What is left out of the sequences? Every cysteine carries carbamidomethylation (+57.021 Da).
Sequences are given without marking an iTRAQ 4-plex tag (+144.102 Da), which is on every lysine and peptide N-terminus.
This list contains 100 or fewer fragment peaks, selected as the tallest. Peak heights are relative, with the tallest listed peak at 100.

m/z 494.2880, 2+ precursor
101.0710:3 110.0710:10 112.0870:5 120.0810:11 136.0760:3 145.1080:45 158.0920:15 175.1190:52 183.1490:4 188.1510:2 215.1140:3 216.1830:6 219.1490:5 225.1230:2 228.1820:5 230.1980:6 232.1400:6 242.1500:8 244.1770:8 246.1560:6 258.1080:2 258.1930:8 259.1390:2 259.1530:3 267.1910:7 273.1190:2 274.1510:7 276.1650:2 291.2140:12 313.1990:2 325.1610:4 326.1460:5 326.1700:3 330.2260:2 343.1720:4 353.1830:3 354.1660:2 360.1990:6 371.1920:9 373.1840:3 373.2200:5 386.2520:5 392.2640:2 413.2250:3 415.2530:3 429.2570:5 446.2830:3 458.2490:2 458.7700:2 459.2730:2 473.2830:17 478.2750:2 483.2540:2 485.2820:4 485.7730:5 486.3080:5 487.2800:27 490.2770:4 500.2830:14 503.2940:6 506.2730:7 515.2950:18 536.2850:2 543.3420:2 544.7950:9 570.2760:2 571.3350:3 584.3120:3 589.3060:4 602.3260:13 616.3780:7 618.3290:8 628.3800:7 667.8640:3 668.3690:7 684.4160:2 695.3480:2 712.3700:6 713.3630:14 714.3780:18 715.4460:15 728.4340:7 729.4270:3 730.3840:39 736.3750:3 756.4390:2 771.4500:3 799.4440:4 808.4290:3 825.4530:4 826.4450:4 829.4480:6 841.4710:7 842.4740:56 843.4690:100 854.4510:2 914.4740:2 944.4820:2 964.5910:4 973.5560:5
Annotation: 175.12 y1+ +R; 232.14 y2+ +G; 360.20 y3+ +Q; 473.28 y4+ +L; 602.33 y5+ +E; 730.38 y6+ +Q; 258.19 b1+ +L; 386.25 b2+ +Q; 515.30 b3+ +E; 628.38 b4+ +L; 756.44 b5+ +Q; 158.09 y1-NH3+; 215.11 y2-NH3+; 343.17 y3-NH3+; 584.31 y5-H2O+; 712.37 y6-H2O+; 713.36 y6-NH3+; 230.20 a1+; 485.28 parent-H2O++; 485.77 parent-NH3++; 353.18 internal-QEL-H2O; 371.19 internal-QEL; 101.07 imm. Q; 112.09 imm. R-NH3; 145.11 whole tag
Likeliest peptide: LQELQGR
Certainty: fairly high, 95%
Next best: -
Monoisotopic mass: 986.5631 Da
Precursor mass error: -1.7 ppm
Intensity explained: 36%
Bonds covered: 6 of 6
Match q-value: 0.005
Observed mass: 986.561 Da
Residues whose order the peaks leave open: none

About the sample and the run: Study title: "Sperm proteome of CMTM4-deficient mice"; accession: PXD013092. The analysed material came from Mus musculus. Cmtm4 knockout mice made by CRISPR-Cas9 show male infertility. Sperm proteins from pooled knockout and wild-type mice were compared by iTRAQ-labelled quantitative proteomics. Experimental condition: material: sperm; itraq mix: Cmtm4 knockout and wild type. Proteins were cut into peptides with trypsin. MS/MS acquired on Q Exactive.